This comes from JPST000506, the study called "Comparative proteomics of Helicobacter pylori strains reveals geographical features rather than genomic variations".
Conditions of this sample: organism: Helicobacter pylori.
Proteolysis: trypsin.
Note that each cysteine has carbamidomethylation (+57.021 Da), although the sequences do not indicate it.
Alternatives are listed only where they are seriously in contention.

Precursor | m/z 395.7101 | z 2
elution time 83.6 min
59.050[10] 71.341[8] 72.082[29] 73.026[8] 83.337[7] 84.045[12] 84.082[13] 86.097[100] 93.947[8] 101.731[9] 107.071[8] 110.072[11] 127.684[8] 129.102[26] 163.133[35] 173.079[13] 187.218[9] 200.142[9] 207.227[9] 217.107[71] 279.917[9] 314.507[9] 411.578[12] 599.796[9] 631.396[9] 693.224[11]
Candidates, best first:
1) KACELGL (prob. 0.60)
Observed mass: 789.406 Da
Assignments: 200.142 b_2, 84.045 imm(E-H2O), 84.082 imm(K-NH3), 86.097 imm(L/I)